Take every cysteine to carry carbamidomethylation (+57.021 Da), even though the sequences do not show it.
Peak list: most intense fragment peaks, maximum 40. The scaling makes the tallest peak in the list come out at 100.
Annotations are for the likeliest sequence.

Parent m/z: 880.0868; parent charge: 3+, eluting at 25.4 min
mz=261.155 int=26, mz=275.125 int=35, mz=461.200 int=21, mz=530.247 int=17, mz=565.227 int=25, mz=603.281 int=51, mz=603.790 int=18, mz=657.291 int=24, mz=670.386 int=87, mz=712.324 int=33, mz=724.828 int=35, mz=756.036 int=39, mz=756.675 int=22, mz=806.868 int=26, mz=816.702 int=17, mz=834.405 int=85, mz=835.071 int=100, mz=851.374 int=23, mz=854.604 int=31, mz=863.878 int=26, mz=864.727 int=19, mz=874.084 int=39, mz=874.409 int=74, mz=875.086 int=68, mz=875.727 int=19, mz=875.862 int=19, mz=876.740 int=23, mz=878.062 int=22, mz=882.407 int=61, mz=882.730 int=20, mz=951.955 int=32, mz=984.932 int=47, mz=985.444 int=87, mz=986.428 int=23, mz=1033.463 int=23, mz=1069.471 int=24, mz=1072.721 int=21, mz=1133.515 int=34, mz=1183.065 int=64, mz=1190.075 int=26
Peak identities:
261.155	y2
670.386	y6
834.405	y21^3
275.125	b2
851.374	b7
603.281	b10^2
724.828	b12^2
863.878	b14^2
984.932	b16^2
1033.463	b17^2
530.247	b9-NH3^2
874.084	parent-H2O^3
874.409	parent-NH3^3
Top candidate: HHADYLNPKEQDYDELPAQINK
ID confidence: 0.90
Modifications: none | Monoisotopic mass: 2637.2459 Da | Precursor mass error: -2.8 ppm | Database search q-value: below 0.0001 | Neutral mass: 2637.239 Da

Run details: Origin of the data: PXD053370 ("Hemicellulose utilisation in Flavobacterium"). Taxonomy: Flavobacterium sp. F52. Conditions of this sample: strain: DSM2064 (UW101); material: whole cells; medium: minimal A medium with glucose. Proteins were subjected to digestion with trypsin. The mass spectrometer was Orbitrap Fusion.